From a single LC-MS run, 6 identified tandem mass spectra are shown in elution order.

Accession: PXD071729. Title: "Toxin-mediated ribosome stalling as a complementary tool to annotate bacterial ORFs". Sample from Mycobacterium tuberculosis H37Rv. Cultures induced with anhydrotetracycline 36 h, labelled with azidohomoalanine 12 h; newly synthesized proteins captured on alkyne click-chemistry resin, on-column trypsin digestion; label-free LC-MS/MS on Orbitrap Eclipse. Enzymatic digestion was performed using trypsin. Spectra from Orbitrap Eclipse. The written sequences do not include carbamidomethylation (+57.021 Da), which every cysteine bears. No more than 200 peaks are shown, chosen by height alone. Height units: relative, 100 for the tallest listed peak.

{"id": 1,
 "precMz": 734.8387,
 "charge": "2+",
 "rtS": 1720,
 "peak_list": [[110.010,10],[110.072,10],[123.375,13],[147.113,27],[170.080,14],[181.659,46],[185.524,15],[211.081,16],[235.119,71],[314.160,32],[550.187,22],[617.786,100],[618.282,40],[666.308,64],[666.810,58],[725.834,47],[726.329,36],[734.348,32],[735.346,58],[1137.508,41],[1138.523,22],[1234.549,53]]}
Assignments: 147.113 [y1], 1137.508 [y10], 1234.549 [y11], 617.786 [y11++], 666.308 [y12++], 235.119 [b2], 314.160 [b3-H2O], 725.834 [parent-H2O++], 110.072 [H immonium], 618.282 [y11++ iso1], 666.810 [y12++ iso1]
Proposed peptide: HPPPQTYDEAADK
Confidence in the match: probable, 90%
Modified residues: none | Bonds covered: 4 of 12 | Organism: Mycobacterium tuberculosis | Observed mass: 1467.663 Da

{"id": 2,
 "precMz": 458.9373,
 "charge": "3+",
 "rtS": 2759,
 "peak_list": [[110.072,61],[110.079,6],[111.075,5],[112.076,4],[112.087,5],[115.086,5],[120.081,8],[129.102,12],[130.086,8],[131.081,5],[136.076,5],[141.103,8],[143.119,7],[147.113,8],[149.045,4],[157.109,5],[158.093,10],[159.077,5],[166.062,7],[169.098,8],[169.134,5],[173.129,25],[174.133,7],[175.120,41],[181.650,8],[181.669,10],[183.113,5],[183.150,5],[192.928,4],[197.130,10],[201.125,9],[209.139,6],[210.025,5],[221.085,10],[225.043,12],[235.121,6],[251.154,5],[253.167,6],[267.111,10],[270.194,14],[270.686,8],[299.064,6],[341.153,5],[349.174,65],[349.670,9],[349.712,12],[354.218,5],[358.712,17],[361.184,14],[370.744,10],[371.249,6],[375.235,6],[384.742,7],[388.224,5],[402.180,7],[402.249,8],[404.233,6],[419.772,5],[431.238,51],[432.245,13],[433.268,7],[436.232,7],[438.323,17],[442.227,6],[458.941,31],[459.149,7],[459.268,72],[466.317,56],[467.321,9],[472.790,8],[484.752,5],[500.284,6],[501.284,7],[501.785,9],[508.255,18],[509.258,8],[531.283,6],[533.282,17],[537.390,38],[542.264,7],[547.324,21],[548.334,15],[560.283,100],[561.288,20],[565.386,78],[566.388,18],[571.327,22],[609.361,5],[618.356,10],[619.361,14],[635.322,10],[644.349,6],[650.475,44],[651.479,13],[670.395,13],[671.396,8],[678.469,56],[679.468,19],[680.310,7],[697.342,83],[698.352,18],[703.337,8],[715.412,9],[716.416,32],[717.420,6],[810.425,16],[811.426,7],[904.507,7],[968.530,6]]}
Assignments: 175.120 [y1], 431.238 [y4], 560.283 [y5], 697.342 [y6], 349.174 [y6++], 810.425 [y7], 270.194 [b2], 466.317 [b4], 565.386 [b5], 678.469 [b6], 472.790 [b8++], 157.109 [y1-H2O], 158.093 [y1-NH3], 680.310 [y6-NH3], 253.167 [b2-NH3], 438.323 [a4], 537.390 [a5], 650.475 [a6], 458.941 [parent+++], 169.134 [PV-CO internal], 197.130 [PV internal], 251.154 [IH internal], 267.111 [HE internal], 110.072 [H immonium], 112.087 [R-NH3 immonium], 111.075 [H immonium iso1], 432.245 [y4 iso1], 467.321 [b4 iso1], 561.288 [y5 iso1], 566.388 [b5 iso1], 651.479 [a6 iso1], 679.468 [b6 iso1], 811.426 [y7 iso1]
Proposed peptide: RIPVVIHEANAR
Confidence in the match: secure, 99%
Modified residues: none | Bonds covered: 7 of 11 | Organism: Mycobacterium tuberculosis | Observed mass: 1373.790 Da

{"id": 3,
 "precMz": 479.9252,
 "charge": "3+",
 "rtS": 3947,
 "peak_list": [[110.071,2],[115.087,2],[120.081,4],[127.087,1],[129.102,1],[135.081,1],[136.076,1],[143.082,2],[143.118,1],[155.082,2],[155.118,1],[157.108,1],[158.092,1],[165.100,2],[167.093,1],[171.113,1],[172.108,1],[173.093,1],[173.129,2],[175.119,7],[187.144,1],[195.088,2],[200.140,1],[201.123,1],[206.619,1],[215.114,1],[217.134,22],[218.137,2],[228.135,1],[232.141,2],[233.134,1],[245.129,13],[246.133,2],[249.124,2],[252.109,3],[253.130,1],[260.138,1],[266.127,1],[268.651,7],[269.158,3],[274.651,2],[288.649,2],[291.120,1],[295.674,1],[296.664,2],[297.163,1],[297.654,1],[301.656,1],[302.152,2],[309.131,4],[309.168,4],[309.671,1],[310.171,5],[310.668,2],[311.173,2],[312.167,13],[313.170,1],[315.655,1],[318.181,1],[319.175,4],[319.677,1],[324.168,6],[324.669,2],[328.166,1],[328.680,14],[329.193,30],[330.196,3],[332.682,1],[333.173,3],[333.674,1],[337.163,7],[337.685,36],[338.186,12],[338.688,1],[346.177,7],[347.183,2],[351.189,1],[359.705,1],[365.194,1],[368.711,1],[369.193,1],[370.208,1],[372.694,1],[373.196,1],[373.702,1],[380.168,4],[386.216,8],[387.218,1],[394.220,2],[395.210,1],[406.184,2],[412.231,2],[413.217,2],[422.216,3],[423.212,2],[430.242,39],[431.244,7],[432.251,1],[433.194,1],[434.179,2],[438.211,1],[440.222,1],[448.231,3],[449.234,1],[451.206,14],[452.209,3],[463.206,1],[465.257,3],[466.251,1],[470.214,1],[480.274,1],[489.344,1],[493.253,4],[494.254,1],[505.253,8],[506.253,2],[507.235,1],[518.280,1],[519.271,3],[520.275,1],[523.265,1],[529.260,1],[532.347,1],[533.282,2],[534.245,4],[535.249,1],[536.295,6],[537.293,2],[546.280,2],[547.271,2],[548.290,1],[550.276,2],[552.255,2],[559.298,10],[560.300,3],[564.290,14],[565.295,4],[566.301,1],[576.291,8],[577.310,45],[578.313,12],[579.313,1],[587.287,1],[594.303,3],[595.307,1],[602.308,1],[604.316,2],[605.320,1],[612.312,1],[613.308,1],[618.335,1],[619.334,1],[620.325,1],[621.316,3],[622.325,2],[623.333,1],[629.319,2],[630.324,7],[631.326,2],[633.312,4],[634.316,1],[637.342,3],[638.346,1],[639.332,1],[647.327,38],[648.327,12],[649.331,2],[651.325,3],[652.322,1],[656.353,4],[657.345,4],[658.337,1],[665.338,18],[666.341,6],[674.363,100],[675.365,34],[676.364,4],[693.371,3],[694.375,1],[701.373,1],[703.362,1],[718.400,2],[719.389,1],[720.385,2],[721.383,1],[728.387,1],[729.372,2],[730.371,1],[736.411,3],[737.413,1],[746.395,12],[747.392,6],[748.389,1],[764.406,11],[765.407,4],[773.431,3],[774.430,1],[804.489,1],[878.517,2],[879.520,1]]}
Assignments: 175.119 [y1], 232.141 [y2], 329.193 [y3], 165.100 [y3++], 430.242 [y4], 577.310 [y5], 674.363 [y6], 337.685 [y6++], 773.431 [y7], 143.082 [b2], 337.163 [b4], 451.206 [b5], 564.290 [b6], 665.338 [b7], 333.173 [b7++], 764.406 [b8], 157.108 [y1-H2O], 158.092 [y1-NH3], 215.114 [y2-NH3], 312.167 [y3-NH3], 412.231 [y4-H2O], 413.217 [y4-NH3], 206.619 [y4-H2O++], 559.298 [y5-H2O], 656.353 [y6-H2O], 328.680 [y6-H2O++], 433.194 [b5-H2O], 434.179 [b5-NH3], 546.280 [b6-H2O], 647.327 [b7-H2O], 324.168 [b7-H2O++], 746.395 [b8-H2O], 115.087 [a2], 172.108 [a3], 309.168 [a4], 423.212 [a5], 536.295 [a6], 637.342 [a7], 736.411 [a8], 719.389 [parent++], 127.087 [PG-CO internal], 155.082 [PG internal], 167.093 [GH-CO internal], 173.129 [TV-CO internal], 195.088 [GH internal], 200.140 [NI-CO internal], 201.123 [TV internal], 217.134 [PF-CO internal], 228.135 [NI internal], 245.129 [PF internal], 249.124 [FT internal], 252.109 [HN internal], 266.127 [AGH internal], 309.131 [GHN internal], 328.166 [PFT-H2O internal], 346.177 [PFT internal], 365.194 [HNI internal], 380.168 [AGHN internal], 422.216 [GHNI internal], 110.071 [H immonium], 120.081 [F immonium], 218.137 [PF-CO internal iso1], 246.133 [PF internal iso1], 313.170 [y3-NH3 iso1], 324.669 [b7-H2O++ iso1], 330.196 [y3 iso1], 333.674 [b7++ iso1], 338.186 [y6++ iso1], 338.688 [y6++ iso2], 347.183 [PFT internal iso1], 431.244 [y4 iso1], 432.251 [y4 iso2], 452.209 [b5 iso1], 560.300 [y5-H2O iso1], 565.295 [b6 iso1], 566.301 [b6 iso2], 578.313 [y5 iso1], 579.313 [y5 iso2], 638.346 [a7 iso1], 648.327 [b7-H2O iso1], 649.331 [b7-H2O iso2], 666.341 [b7 iso1], 675.365 [y6 iso1], 676.364 [y6 iso2], 737.413 [a8 iso1], 747.392 [b8-H2O iso1], 748.389 [b8-H2O iso2], 765.407 [b8 iso1], 774.430 [y7 iso1]
Proposed peptide: AAGHNITVPFTPGR
Confidence in the match: secure, 99%
Modified residues: none | Bonds covered: 11 of 13 | Organism: Mycobacterium tuberculosis | Observed mass: 1436.754 Da

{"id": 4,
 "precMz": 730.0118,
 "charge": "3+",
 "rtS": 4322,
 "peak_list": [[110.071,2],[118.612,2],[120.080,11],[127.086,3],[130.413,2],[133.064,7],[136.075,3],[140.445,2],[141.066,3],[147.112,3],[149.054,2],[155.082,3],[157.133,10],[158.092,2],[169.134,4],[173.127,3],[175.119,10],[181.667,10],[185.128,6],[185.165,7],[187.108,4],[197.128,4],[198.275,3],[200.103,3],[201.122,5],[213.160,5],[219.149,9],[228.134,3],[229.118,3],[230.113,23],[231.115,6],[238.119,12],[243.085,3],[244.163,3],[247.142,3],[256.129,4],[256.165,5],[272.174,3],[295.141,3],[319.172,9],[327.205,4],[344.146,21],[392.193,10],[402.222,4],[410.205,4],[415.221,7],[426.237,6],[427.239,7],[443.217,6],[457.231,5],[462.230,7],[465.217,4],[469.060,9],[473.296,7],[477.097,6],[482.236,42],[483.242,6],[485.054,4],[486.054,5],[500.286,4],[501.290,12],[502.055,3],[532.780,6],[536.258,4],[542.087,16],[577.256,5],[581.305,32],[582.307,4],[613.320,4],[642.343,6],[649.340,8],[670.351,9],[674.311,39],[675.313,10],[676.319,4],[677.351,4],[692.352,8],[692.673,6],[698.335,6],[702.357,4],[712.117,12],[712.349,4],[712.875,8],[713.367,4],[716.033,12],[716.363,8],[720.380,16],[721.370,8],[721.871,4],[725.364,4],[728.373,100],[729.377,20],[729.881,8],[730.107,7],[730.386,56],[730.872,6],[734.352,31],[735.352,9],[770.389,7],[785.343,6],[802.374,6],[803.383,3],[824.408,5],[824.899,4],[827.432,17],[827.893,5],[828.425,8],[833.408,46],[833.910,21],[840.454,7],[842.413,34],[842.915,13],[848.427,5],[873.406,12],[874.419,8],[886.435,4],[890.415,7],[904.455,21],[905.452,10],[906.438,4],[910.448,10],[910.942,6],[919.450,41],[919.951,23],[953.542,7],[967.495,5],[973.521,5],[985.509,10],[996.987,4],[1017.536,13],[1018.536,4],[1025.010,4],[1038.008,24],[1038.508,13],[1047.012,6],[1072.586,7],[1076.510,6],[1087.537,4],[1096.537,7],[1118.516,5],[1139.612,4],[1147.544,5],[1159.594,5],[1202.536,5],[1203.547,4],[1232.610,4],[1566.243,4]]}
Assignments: 175.119 [y1], 462.230 [y4], 577.256 [y5], 674.311 [y6], 802.374 [y7], 873.406 [y8], 185.128 [b2], 642.343 [b7], 1202.536 [b12], 158.092 [y1-NH3], 785.343 [y7-NH3], 157.133 [a2], 675.313 [y6 iso1], 676.319 [y6 iso2], 803.383 [y7 iso1], 1203.547 [b12 iso1]
Proposed peptide: AIGSDVVVECGDIAQPDTADR
Confidence in the match: probable, 90%
Modified residues: only the fixed ones | Bonds covered: 9 of 20 | Organism: Mycobacterium tuberculosis | Observed mass: 2187.014 Da
Another precursor seems to contribute: ALAAGQHAPGVVSHQDGSPGPGTVFVYSGR (4+, m/z 730.62): 256.165 [b3], 319.172 [y3], 327.205 [b4], 482.236 [y4], 581.305 [y5], 649.340 [b7], 720.380 [b8], 728.373 [y6], 973.521 [b11], 985.509 [y9], 1072.586 [b12]

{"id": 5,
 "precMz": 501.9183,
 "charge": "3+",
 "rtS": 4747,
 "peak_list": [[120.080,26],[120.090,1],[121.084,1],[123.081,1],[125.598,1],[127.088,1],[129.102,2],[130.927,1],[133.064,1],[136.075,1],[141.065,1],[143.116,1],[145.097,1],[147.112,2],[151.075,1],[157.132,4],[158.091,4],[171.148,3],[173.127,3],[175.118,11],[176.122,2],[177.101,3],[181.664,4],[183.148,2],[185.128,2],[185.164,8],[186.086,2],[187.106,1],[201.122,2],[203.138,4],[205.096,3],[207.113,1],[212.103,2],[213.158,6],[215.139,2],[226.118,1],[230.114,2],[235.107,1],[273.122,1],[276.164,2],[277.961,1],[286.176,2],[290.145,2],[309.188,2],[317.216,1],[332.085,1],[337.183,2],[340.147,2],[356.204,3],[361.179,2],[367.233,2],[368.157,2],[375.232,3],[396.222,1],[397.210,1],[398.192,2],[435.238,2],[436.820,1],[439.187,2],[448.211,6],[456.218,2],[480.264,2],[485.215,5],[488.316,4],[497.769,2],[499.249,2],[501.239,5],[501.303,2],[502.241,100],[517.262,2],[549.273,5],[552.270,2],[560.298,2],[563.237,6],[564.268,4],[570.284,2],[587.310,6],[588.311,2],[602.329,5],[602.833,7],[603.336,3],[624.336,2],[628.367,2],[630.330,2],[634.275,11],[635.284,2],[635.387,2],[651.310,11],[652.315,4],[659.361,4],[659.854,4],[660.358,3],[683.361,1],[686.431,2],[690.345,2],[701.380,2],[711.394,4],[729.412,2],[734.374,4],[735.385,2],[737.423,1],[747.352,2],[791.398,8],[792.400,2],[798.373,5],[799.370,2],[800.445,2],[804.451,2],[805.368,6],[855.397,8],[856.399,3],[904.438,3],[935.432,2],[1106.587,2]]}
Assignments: 175.118 [y1], 290.145 [y2], 361.179 [y3], 448.211 [y4], 563.237 [y5], 634.275 [y6], 747.352 [y7], 935.432 [y9], 186.086 [b2], 456.218 [b6], 651.310 [y14-NH3++], 368.157 [b5-NH3], 439.187 [b6-NH3], 552.270 [b7-NH3], 158.091 [a2], 286.176 [ALT internal], 176.122 [y1 iso1], 635.284 [y6 iso1]
Proposed peptide: NAAGAALTSLADSADR
Confidence in the match: secure, 99%
Modified residues: none | Bonds covered: 10 of 15 | Organism: Mycobacterium tuberculosis | Observed mass: 1502.733 Da

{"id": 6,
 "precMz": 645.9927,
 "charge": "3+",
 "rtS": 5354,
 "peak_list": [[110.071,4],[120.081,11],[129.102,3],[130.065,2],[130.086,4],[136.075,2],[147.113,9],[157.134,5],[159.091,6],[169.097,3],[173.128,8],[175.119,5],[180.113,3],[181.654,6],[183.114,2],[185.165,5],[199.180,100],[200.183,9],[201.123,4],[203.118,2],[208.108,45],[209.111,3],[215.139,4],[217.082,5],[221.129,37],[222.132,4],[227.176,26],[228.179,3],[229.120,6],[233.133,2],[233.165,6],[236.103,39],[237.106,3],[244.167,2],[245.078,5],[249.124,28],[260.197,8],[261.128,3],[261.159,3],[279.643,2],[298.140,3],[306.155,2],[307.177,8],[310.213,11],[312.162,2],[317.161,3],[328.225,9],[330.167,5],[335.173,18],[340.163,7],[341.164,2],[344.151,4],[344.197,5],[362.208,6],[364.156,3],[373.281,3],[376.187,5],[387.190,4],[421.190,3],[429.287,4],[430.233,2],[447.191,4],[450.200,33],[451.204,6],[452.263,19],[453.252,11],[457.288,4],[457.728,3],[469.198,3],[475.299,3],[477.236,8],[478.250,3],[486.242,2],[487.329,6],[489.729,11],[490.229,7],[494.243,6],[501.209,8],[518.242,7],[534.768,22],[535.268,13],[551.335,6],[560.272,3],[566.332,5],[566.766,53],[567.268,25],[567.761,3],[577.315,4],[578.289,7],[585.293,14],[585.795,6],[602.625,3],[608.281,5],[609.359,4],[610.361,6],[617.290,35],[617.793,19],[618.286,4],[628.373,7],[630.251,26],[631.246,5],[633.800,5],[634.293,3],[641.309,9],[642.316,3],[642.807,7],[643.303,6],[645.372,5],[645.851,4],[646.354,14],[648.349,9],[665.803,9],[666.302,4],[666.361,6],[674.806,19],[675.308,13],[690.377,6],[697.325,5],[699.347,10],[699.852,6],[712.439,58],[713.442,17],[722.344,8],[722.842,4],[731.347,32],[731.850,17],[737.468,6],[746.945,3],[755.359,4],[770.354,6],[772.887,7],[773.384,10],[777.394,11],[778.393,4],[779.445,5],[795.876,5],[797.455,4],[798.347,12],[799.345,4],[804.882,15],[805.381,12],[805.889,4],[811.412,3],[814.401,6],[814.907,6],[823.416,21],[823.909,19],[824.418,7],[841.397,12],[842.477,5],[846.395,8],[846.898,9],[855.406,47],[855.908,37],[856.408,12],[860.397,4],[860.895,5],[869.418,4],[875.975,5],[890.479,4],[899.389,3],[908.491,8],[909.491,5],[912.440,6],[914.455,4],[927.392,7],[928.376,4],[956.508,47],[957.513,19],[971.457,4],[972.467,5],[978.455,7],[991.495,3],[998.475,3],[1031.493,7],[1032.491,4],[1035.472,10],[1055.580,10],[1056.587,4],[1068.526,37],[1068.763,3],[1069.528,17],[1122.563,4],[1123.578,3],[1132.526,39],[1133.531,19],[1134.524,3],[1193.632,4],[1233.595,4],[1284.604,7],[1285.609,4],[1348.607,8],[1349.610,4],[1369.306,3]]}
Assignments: 175.119 [y1], 494.243 [y4], 641.309 [y5], 841.397 [y7], 978.455 [y8], 489.729 [y8++], 1035.472 [y9], 518.242 [y9++], 1132.526 [y10], 566.766 [y10++], 617.290 [y11++], 1348.607 [y12], 674.806 [y12++], 731.347 [y13++], 804.882 [y14++], 855.406 [y15++], 227.176 [b2], 328.225 [b3], 475.299 [b4], 577.315 [y5-CH4SO], 648.349 [y6-CH4SO], 777.394 [y7-CH4SO], 914.455 [y8-CH4SO], 457.728 [y8-CH4SO++], 486.242 [y9-CH4SO++], 1068.526 [y10-CH4SO], 534.768 [y10-CH4SO++], 585.293 [y11-CH4SO++], 608.281 [y11-H2O++], 1284.604 [y12-CH4SO], 642.807 [y12-CH4SO++], 665.803 [y12-H2O++], 699.347 [y13-CH4SO++], 722.344 [y13-H2O++], 772.887 [y14-CH4SO++], 795.876 [y14-H2O++], 846.395 [y15-H2O++], 846.898 [y15-NH3++], 310.213 [b3-H2O], 457.288 [b4-H2O], 199.180 [a2], 330.167 [IDT internal], 344.197 [ITF-H2O internal], 362.208 [ITF internal], 376.187 [FID internal], 477.236 [TFID internal], 110.071 [H immonium], 120.081 [F immonium], 200.183 [a2 iso1], 228.179 [b2 iso1], 490.229 [y8++ iso1], 535.268 [y10-CH4SO++ iso1], 567.268 [y10++ iso1], 585.795 [y11-CH4SO++ iso1], 617.793 [y11++ iso1], 642.316 [y5 iso1], 643.303 [y12-CH4SO++ iso1], 666.302 [y12-H2O++ iso1], 675.308 [y12++ iso1], 699.852 [y13-CH4SO++ iso1], 722.842 [y13-H2O++ iso1], 731.850 [y13++ iso1], 773.384 [y14-CH4SO++ iso1], 778.393 [y7-CH4SO iso1], 805.381 [y14++ iso1], 805.889 [y14++ iso2], 855.908 [y15++ iso1], 856.408 [y15++ iso2], 1069.528 [y10-CH4SO iso1], 1133.531 [y10 iso1], 1134.524 [y10 iso2], 1285.609 [y12-CH4SO iso1], 1349.610 [y12 iso1]
Proposed peptide: LITFIDTPGHEAFTAM(+15.99)R
Confidence in the match: secure, 99%
Modified residues: oxidation on M16 | Bonds covered: 12 of 16 | Organism: Mycobacterium tuberculosis | Observed mass: 1934.956 Da
Another precursor seems to contribute: RNDDEPAEM(+15.99)LSIADVEIDVPAHK (4+, m/z 645.81): 147.113 [y1], 452.263 [y4], 501.209 [b4], 551.335 [y5], 630.251 [b5], 666.361 [y6], 779.445 [y7], 798.347 [b7], 908.491 [y8]